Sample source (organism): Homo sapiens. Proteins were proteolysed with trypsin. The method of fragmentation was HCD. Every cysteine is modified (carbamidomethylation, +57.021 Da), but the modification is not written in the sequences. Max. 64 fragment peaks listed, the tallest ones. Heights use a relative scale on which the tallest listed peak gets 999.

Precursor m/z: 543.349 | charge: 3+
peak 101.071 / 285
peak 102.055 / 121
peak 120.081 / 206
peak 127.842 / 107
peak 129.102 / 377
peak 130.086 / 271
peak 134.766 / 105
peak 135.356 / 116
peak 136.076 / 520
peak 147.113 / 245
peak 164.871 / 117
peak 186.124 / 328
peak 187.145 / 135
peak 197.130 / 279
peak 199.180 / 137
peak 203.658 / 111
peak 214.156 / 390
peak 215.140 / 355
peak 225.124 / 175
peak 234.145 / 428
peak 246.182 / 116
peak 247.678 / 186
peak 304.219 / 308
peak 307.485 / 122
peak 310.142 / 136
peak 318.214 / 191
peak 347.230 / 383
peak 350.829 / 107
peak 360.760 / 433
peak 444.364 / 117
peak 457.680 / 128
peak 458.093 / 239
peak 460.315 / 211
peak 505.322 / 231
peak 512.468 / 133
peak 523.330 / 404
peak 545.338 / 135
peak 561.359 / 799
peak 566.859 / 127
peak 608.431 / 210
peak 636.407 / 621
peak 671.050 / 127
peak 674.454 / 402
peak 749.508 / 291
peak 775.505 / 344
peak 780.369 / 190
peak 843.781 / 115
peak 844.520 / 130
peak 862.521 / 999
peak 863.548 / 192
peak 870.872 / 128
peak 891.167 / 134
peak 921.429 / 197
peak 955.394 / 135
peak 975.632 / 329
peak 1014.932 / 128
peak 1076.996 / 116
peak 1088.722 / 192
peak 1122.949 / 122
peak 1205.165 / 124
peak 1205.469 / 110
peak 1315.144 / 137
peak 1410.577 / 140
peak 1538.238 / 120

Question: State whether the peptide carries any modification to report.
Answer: None to report.

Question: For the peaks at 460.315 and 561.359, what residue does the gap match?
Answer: Difference 101.044, in line with threonine (T) (residue mass 101.048).

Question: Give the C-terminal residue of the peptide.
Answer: Lysine, written K.

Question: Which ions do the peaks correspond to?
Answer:
* 862.521 = y8
* 561.359 = y5
* 636.407 = b6-17
* 234.145 = y2
* 523.330 = b5-17
* 674.454 = y6
* 214.156 = a2
* 347.230 = y3
* 129.102 = y1-18
* 215.140 = internal TL
* 775.505 = y7
* 186.124 = internal GK
* 101.071 = a1
* 197.130 = internal TL-18
* 130.086 = y1-17
* 147.113 = y1
* 460.315 = y4
* 318.214 = b6-18^2
* 225.124 = b2-17
* 187.145 = internal TL-28
* 844.520 = y8-18

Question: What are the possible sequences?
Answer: QLGKLLLSTLTLLSK
Probability correct: 99%

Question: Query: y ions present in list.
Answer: y1, y2, y3, y4, y5, y6, y7 and y8.

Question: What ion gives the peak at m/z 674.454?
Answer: m/z 674.454 = y6; the last 6 residues (LTLLSK), charge 1+.

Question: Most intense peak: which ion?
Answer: For m/z 862.521, the assignment is y8: the last 8 residues (STLTLLSK), charge 1+.